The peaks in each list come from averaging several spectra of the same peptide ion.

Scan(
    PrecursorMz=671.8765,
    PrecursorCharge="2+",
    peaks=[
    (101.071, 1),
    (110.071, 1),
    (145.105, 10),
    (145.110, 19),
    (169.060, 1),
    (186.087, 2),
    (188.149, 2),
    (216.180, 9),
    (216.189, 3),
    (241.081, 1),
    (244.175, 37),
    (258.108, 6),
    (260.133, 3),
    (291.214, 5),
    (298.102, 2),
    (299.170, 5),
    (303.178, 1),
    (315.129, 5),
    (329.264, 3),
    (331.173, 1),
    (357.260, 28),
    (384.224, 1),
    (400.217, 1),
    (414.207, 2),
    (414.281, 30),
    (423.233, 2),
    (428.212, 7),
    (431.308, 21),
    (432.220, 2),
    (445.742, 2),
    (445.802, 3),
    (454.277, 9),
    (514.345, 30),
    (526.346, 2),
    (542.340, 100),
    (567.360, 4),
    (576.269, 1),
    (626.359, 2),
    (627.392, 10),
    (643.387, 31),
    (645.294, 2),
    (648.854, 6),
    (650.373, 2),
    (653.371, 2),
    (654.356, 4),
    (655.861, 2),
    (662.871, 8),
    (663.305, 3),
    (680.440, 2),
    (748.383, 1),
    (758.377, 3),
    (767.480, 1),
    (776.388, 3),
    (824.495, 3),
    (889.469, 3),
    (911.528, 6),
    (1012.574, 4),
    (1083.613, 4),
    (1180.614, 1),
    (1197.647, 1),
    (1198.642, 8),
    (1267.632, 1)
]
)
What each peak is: y1 +K[iTRAQ4plex] 291.214; y2 +Y 454.277; y3 +L 567.360; y4 +L 680.440; y5 +S 767.480; y6 +G 824.495; y7 +S 911.528; y8 +T 1012.574; y9 +A 1083.613; b1 +[iTRAQ4plex]-D 260.133; b2 +A 331.173; b3 +T 432.220; b5 +SG 576.269; b6 +S 663.305; b7 +L 776.388; b8 +L 889.469; b3-H2O 414.207; b6-H2O 645.294; b7-H2O 758.377; a2 303.178; a7 748.383; p-H2O^2+ 662.871; tag ion 145.110
Putative peptide: [iTRAQ4plex]-DATSGSLLYK[iTRAQ4plex] (confidence 99%)
Chemical formula: C54[13C]6H99N13[15N]2O19; Matched intensity: 19%

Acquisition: Sample organism: Plasmodium falciparum. Fragmentation | HCD.